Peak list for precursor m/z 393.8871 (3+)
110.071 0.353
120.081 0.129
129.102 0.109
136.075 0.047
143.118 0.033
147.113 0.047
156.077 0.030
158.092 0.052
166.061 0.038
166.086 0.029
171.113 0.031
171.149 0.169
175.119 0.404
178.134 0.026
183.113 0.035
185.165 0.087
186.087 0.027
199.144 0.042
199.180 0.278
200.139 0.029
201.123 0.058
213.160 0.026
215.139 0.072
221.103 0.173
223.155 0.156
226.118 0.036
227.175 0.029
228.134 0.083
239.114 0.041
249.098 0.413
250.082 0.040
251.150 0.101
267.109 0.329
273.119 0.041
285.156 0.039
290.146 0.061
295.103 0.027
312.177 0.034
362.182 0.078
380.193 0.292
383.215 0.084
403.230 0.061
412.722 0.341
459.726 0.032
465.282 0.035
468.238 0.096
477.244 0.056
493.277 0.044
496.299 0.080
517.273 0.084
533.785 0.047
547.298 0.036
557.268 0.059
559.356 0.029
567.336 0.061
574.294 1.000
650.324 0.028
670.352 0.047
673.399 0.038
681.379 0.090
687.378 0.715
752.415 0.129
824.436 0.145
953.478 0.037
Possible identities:
- LIEHIGNLDR, probability 99%
Calculated mass: 1178.6408 Da
Error: -1.1 ppm
Share of listed intensity explained: 75%
Bonds covered: 9 of 9
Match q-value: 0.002
Specificity: one end was not made by the enzyme
Order not shown by the fragments: none
Marked peaks:
Imm-H	110.071
int(IG-CO)	143.118
y1-NH3	158.092
int(IG)	171.113
y1	175.119
a2	199.180
int(NL-CO)	200.139
int(HI-CO)	223.155
b2	227.175
int(NL)	228.134
int(EH-CO)	239.114
int(EH-H2O)	249.098
int(HI)	251.150
int(EH)	267.109
y2-NH3	273.119
int(IGN)	285.156
y2	290.146
int(IEH-H2O)	362.182
int(IEH)	380.193
y3	403.230
y7++	412.722
a4	465.282
y8-H2O++	468.238
y8++	477.244
b4	493.277
y4	517.273
y9++	533.785
y5-NH3	557.268
y5	574.294
y6-NH3	670.352
y6	687.378
y7	824.436
y8	953.478

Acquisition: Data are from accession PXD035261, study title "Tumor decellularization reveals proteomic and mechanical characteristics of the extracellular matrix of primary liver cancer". Sample species: Homo sapiens. The digestion used trypsin. Instrument: Orbitrap Fusion Lumos (fragmentation by HCD).